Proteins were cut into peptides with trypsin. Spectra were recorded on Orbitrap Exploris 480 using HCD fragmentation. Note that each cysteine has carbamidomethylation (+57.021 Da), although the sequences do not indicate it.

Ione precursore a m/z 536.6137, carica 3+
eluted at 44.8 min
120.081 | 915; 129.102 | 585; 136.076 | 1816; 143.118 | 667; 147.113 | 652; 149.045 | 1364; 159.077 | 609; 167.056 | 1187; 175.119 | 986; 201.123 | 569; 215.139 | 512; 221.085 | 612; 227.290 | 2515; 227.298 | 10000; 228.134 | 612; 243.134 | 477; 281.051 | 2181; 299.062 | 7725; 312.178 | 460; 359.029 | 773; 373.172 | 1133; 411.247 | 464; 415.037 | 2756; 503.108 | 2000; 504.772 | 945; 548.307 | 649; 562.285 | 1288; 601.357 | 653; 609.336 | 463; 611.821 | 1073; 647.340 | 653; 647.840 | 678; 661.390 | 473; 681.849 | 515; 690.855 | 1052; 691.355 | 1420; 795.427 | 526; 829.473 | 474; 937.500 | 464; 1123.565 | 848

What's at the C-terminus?
It is arginine (R).

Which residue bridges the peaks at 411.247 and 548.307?
gap=137.060; residue=histidine (H); residue mass=137.059

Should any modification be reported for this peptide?
No, there is none to report.

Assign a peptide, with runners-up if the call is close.
GGLSAVDAFEIHVHR (very strong, 99%)

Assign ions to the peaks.
immonium F = 120.081, y1 = 175.119, b3 = 228.134, y2 = 312.178, SAVD internal = 373.172, y3 = 411.247, y8^2 = 504.772, y4 = 548.307, y9^2 = 562.285, y10^2 = 611.821, y11^2 = 647.340, y11^2 iso1 = 647.840, y5 = 661.390, y12-H2O^2 = 681.849, y12^2 = 690.855, y12^2 iso1 = 691.355, y7 = 937.500, y9 = 1123.565

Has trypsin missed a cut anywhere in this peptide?
Count: 0.

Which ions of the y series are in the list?
y1, y2, y3, y4, y5, y7, y8, y9, y10, y11 and y12.

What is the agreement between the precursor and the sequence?
Calculated m/z 536.6145 implies an error of -1.4 ppm.